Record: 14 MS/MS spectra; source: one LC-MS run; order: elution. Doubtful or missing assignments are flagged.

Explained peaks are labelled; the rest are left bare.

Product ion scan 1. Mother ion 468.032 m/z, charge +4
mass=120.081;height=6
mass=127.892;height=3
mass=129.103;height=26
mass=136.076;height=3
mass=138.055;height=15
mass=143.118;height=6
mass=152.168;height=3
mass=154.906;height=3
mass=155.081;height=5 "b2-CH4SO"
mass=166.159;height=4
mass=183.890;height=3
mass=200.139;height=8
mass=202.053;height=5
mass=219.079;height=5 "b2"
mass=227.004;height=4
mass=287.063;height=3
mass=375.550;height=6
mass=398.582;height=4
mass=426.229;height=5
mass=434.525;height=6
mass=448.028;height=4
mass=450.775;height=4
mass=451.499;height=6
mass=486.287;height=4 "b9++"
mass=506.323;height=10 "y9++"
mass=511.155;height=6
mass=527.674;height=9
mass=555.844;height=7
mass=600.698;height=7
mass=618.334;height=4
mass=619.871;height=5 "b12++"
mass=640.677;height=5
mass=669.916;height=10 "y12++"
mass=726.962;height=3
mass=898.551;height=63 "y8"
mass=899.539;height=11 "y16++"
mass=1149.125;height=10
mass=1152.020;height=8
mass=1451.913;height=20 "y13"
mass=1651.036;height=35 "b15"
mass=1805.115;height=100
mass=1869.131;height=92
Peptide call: AM[+15.9949]AKIQAKIPGLKRKAE [very high, 99%]
Mods: oxidation on M2

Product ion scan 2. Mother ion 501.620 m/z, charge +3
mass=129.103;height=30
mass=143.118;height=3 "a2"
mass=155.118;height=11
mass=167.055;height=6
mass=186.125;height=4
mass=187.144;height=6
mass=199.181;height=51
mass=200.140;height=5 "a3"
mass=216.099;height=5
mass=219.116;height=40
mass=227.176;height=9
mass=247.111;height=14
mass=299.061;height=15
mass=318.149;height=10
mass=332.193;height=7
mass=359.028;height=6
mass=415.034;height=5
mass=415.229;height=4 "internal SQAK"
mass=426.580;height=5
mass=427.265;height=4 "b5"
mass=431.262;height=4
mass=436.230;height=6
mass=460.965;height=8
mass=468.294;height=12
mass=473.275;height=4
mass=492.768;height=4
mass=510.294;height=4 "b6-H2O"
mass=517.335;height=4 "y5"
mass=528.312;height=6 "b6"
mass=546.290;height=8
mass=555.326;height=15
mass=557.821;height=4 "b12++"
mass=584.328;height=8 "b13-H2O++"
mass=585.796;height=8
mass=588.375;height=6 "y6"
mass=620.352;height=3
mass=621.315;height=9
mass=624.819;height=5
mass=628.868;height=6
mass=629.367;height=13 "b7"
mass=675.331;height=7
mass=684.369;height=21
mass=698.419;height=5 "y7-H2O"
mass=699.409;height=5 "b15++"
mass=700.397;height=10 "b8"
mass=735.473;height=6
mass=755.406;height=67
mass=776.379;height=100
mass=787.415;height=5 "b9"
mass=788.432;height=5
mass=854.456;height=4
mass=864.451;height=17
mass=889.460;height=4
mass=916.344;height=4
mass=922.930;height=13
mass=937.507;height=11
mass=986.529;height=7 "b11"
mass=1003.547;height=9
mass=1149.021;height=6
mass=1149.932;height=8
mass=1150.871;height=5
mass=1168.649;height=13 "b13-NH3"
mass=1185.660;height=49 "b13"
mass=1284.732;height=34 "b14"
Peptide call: LGGKATTASQAKAVLS [very high, 99%]
Mods: none

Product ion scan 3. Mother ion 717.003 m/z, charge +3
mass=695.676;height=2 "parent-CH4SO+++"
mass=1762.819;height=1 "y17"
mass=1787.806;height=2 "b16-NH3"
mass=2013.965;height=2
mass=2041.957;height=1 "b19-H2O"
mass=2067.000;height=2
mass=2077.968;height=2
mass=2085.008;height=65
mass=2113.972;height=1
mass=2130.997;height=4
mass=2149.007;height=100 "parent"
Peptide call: [+42.0106]-STRSVSSSSYRRM[+15.9949]FGGPGTA [low, 60%]

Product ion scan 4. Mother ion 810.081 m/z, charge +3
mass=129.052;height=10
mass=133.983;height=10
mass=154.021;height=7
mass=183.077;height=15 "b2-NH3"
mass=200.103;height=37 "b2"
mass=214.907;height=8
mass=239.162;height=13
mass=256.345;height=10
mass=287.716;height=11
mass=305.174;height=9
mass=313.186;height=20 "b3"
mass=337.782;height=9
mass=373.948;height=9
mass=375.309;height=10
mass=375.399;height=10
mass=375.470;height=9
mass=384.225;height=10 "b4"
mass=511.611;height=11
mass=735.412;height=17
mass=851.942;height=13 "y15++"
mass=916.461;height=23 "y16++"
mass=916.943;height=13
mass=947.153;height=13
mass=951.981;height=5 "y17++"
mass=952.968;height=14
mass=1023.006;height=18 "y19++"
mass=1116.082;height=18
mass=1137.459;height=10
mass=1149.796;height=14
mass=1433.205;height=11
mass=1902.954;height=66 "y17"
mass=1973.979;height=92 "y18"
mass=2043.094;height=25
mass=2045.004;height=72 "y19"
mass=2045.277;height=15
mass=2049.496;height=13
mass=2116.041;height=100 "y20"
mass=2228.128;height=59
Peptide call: AQLAAAAEIDEEPVSKAKQSRSE [high, 90%]
Mods: none

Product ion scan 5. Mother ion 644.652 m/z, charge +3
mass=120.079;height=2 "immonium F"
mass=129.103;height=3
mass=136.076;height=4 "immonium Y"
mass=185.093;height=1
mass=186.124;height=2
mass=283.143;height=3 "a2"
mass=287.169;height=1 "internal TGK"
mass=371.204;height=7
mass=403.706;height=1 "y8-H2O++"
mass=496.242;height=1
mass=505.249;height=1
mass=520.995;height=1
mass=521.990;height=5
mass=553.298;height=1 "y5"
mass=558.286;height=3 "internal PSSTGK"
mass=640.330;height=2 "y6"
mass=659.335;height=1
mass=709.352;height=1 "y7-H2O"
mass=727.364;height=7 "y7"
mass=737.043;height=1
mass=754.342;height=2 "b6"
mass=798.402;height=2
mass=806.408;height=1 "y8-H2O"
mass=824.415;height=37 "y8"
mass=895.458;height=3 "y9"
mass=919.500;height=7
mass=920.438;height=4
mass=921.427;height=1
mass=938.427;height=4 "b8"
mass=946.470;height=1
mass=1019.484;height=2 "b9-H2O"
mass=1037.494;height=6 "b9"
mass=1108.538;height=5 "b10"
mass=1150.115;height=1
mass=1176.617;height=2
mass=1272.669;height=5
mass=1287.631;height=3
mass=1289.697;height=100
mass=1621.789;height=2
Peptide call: YFGKEEPSVAPSSTGKTF [high, 90%]
Mods: none

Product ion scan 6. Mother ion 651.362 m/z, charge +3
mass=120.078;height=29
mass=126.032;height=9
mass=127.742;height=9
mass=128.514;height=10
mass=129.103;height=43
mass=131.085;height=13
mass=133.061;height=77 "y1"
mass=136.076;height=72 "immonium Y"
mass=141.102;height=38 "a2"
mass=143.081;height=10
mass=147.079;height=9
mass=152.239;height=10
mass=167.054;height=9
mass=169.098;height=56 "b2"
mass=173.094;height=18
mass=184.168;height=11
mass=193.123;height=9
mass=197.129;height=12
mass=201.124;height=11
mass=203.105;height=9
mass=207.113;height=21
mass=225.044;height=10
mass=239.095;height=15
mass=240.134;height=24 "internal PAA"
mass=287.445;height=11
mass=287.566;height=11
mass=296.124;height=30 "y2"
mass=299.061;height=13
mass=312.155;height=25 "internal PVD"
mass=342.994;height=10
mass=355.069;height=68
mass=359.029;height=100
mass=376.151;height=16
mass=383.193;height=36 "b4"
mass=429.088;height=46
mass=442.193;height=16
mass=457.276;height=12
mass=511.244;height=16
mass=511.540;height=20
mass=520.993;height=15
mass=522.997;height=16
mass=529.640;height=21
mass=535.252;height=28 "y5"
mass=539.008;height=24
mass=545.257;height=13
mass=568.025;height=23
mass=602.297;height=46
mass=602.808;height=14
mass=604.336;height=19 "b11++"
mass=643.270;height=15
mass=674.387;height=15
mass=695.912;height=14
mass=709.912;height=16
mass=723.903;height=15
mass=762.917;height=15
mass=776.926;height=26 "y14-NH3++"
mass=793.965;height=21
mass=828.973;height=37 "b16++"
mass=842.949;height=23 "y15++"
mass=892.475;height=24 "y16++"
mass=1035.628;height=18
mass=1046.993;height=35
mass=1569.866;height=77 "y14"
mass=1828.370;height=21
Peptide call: APVDPTLRTKQPIPAAYN [high, 90%]
Mods: none

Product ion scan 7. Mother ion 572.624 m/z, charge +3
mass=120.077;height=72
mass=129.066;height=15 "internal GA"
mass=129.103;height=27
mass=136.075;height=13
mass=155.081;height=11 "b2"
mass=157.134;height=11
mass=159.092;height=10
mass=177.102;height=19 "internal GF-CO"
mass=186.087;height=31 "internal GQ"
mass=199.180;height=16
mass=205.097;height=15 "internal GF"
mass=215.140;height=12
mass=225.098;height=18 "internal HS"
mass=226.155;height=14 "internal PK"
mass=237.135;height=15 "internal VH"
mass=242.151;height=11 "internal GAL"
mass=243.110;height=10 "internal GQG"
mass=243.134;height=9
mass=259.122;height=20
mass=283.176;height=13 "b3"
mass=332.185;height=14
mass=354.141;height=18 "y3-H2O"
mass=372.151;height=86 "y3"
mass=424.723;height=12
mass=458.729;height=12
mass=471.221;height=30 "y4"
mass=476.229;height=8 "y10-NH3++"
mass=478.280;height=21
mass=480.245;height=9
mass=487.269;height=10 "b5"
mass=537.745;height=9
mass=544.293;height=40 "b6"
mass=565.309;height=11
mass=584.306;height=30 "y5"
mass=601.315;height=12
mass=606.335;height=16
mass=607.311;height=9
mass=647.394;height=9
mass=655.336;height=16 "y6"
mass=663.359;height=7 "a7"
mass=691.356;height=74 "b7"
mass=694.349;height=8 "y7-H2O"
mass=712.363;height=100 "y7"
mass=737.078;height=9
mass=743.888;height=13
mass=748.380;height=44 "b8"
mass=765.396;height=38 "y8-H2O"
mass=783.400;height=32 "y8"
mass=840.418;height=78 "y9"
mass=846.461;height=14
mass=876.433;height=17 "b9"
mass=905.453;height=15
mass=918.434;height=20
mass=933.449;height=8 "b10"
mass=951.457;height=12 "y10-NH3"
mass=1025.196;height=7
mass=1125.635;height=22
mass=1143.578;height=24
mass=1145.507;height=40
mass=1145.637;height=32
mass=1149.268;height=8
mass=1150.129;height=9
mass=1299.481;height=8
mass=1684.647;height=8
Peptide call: GPKGFGFGQGAGALVHSE [very high, 99%]
Mods: none

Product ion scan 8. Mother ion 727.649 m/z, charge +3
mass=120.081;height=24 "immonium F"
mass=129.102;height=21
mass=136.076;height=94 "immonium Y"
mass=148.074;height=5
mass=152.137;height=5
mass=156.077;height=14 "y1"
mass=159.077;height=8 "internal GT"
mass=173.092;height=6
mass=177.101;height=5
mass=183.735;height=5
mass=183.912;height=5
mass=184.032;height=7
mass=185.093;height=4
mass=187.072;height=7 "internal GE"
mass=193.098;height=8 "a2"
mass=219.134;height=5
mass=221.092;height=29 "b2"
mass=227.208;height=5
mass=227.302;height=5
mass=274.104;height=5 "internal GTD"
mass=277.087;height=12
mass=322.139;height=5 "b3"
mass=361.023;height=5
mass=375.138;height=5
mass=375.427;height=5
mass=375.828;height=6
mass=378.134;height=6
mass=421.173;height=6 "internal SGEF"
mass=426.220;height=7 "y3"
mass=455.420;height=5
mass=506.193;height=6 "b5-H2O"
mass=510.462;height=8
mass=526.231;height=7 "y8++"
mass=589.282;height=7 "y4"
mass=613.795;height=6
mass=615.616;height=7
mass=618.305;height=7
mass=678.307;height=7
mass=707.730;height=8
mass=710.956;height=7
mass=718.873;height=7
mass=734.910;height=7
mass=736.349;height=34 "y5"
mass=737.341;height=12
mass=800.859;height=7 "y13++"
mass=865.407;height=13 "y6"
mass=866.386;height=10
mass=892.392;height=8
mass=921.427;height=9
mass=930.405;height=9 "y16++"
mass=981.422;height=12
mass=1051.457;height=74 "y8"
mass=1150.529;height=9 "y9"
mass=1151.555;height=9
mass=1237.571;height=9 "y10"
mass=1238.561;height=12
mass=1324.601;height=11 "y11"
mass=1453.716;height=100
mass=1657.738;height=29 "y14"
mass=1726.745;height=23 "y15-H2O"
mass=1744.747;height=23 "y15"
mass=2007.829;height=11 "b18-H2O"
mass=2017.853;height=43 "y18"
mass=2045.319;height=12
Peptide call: YGTDSGEFSSVGEEFYRNH [very high, 99%]
Mods: none

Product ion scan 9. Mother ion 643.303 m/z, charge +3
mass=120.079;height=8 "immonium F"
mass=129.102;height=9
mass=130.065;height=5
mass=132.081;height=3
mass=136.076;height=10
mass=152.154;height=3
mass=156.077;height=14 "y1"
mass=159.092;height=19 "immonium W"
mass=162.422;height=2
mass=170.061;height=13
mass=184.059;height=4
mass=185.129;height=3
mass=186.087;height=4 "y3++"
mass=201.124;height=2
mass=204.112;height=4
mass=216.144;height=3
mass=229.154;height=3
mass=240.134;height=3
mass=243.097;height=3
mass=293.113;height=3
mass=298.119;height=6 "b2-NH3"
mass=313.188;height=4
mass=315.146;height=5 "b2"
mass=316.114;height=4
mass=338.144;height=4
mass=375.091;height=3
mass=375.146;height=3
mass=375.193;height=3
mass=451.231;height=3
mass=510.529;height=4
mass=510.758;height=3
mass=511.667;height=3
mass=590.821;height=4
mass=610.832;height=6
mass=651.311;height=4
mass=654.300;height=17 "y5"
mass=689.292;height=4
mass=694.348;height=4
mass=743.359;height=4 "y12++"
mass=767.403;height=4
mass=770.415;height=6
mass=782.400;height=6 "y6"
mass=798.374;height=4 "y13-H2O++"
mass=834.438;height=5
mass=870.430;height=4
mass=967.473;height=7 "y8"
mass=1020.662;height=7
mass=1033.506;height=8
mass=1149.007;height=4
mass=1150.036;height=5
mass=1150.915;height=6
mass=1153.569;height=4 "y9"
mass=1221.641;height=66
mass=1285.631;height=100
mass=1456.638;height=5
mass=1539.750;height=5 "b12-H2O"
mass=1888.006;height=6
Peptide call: WQQGQFWGQKPWSQH [very high, 99%]
Mods: none

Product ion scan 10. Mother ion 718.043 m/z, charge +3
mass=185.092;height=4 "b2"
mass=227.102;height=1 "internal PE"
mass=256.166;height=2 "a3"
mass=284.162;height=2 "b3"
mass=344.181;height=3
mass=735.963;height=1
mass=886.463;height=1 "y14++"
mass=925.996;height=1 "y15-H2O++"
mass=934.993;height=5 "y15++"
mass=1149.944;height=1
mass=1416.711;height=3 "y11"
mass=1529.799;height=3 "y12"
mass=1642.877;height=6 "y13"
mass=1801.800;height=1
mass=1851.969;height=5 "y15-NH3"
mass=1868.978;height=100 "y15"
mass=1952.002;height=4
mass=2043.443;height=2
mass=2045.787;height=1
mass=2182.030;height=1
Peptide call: [+42.0106]-AAVPELLQQQEEDRSKLR [high, 90%]
Mods: acetylation on the N-terminus

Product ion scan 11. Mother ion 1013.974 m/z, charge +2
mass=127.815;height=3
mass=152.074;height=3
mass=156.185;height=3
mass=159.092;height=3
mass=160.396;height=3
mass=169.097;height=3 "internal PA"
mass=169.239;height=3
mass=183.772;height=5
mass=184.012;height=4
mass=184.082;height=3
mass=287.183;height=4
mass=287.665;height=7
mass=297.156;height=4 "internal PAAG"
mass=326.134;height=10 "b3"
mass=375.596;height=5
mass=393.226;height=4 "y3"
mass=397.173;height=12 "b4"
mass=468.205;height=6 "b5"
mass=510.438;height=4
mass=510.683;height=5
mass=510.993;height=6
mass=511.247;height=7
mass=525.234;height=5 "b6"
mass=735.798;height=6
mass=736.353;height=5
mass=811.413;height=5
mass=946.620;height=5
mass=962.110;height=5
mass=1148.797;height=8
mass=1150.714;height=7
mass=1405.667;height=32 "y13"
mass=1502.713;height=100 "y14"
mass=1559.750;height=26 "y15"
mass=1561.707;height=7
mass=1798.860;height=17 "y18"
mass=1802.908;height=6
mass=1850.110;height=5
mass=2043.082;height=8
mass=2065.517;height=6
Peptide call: [+42.0106]-ADPAAGPPPSEGEESTVRFA [high, 90%]
Mods: acetylation on the N-terminus

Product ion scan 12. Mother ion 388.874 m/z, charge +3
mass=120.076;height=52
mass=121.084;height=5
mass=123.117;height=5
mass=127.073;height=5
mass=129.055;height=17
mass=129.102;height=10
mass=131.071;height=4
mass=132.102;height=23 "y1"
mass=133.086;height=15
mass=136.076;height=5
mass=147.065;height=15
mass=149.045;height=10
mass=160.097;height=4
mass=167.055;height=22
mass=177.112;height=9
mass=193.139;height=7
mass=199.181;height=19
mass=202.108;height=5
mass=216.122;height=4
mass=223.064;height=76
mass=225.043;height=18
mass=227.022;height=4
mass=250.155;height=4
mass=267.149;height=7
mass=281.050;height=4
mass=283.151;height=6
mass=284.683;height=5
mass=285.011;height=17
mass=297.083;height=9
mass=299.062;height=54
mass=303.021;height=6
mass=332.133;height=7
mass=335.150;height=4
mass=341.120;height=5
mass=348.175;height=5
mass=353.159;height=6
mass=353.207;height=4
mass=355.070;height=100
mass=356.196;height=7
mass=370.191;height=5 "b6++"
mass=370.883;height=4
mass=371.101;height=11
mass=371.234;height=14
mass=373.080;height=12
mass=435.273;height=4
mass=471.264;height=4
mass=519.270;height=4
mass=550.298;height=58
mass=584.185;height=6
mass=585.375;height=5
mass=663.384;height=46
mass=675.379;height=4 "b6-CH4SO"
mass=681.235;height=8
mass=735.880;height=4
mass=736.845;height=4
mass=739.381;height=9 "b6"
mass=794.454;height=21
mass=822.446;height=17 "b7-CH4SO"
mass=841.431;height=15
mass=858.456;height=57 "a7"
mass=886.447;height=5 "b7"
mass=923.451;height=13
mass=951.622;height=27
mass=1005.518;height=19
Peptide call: KTKSM[+15.9949]FFFL [high, 85%]
Mods: oxidation on M5

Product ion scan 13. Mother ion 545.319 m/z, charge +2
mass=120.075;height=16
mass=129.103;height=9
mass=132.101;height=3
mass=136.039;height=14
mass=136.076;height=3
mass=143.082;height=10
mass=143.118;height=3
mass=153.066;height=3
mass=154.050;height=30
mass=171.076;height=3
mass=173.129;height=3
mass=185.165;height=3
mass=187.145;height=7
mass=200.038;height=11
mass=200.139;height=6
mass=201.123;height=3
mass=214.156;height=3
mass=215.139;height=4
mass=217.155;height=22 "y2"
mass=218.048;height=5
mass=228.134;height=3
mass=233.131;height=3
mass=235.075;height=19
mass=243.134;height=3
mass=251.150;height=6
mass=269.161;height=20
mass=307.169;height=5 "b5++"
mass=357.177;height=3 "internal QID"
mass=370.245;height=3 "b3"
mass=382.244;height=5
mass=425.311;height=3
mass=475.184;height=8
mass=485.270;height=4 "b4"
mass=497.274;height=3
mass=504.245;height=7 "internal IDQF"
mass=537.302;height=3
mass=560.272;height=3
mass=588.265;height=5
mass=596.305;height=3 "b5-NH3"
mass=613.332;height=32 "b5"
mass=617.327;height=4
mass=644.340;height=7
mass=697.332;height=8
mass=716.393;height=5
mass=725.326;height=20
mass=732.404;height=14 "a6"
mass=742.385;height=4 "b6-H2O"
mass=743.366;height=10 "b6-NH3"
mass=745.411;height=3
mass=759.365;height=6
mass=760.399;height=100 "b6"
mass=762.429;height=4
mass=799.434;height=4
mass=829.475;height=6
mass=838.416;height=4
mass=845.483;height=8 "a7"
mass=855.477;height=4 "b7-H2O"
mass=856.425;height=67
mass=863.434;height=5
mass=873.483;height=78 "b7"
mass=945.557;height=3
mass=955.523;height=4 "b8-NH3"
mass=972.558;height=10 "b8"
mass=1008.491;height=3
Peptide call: KQIDQFLVV [very high, 99%]
Mods: none
Likely also present: SM[+15.9949]PDFDLHL (2+, m/z 545.75): y1 132.101, b2 235.075, y2 269.161, y3 382.244, y4 497.274, y5 644.340, y6 759.365, y7 856.425

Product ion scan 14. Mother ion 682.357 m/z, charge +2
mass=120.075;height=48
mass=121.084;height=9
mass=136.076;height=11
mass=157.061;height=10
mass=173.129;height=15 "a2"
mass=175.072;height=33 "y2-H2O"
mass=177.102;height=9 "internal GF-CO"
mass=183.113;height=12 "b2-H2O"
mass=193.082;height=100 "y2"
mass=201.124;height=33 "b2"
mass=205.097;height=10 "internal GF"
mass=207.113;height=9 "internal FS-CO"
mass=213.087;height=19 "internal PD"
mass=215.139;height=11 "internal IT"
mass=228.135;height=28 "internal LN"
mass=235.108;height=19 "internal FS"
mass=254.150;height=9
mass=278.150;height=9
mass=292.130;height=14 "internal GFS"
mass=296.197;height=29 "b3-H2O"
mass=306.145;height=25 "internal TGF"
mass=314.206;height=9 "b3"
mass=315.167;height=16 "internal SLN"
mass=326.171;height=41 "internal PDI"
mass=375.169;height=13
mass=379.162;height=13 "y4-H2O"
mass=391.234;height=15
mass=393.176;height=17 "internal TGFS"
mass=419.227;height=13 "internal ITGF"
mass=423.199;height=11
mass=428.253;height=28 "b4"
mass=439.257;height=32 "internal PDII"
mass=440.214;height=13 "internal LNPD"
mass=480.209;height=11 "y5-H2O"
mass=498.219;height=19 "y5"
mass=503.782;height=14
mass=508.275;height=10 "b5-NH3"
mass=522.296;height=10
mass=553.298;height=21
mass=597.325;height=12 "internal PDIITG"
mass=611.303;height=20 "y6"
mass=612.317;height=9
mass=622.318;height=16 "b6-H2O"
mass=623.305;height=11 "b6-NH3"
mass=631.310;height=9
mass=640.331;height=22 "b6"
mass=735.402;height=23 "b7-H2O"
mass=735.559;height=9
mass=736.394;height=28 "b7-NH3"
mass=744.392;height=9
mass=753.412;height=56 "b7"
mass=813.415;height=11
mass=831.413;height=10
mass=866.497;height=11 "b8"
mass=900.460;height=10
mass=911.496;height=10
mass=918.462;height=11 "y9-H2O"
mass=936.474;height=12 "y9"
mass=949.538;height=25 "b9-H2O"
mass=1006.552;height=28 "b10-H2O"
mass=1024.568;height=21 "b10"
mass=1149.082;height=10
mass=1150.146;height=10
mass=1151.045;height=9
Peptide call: LSLNPDIITGFSS [very high, 99%]
Mods: none

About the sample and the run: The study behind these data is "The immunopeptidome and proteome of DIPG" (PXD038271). The sample derives from Homo sapiens. Immunopeptidomics of patient-derived diffuse intrinsic pontine glioma (DIPG) cell lines to find HLA class I-presented peptide targets for immunotherapy. Four HLA-A*02:01-positive cell lines were lysed and HLA complexes captured sequentially, first with the anti-HLA-A2 antibody BB7.2, then with the pan class I antibody W6/32, giving one run per antibody per line. Peptides analyzed as is, no protease digest.